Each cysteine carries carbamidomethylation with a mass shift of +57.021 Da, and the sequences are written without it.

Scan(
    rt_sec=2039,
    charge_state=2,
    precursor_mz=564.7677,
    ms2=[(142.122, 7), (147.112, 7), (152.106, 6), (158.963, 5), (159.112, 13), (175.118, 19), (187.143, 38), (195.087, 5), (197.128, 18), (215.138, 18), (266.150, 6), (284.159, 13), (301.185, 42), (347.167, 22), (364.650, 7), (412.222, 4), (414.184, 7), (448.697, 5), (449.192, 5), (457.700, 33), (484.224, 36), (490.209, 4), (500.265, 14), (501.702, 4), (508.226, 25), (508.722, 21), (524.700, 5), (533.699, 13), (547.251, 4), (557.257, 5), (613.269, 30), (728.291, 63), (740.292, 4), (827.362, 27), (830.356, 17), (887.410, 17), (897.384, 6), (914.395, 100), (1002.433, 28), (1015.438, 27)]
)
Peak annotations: y1 +R (175.12), y3 +GD (347.17), y4 +H (484.22), y5 +E (613.27), y6 +D (728.29), y6++ (364.65), y7 +V (827.36), y7++ (414.18), y8 +S (914.40), y8++ (457.70), y9 +T (1015.44), y9++ (508.23), b2 +LT (215.14), y8-H2O++ (448.70), b2-H2O (197.13), b3-H2O (284.16), a2 (187.14), HG internal (195.09)
First choice: LTSVDEHGDR (confident)
PTMs: none
Precursor mass error: +0.1 ppm
Matched intensity: 67%
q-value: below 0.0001
Source protein: Cytochrome c oxidase accessory protein CcoG (B9G79_06240, A0A1Z3N6T7)
Protein positions: 9-18
Observed mass: 1127.521 Da

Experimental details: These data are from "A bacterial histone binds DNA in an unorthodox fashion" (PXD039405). Sample details: organism: Bdellovibrio bacteriovorus; material: cells; extract: whole cell extract; method: Q Exactive, HCD, 120 min gradient. For digestion, trypsin was used. These are HCD spectra.